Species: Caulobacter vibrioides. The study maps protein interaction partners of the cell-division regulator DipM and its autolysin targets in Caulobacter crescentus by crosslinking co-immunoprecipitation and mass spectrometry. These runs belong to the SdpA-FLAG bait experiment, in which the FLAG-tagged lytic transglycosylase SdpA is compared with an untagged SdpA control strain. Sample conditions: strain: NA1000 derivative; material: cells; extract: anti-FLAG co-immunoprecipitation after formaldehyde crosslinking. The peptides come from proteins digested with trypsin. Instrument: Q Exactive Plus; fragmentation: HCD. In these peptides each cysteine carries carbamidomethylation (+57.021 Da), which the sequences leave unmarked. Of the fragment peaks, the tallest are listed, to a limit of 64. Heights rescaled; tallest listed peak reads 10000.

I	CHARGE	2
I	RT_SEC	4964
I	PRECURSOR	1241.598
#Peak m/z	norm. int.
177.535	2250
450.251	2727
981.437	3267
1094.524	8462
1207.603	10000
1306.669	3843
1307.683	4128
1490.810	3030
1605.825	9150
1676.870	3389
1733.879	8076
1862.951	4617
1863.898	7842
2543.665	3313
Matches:
  AGAYDAAEGADALVILTEWDQFR (very likely, 90%)
Formula: C111H164N28O37; Monoisotopic mass: 2481.1812 Da; Matched intensity: 82%; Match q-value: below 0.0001; From protein: UDP-glucose 6-dehydrogenase (CCNA_02465, A0A0H3C9U8); Position in protein: 372-394; Protein's organism: Caulobacter vibrioides; Precursor neutral mass: 2481.181 Da
Explained peaks: 450.251 [y3]; 981.437 [y7]; 1094.524 [y8]; 1207.603 [y9]; 1306.669 [y10]; 1307.683 [y10 isotope]; 1490.810 [y12]; 1605.825 [y13]; 1676.870 [y14]; 1733.879 [y15]; 1862.951 [y16]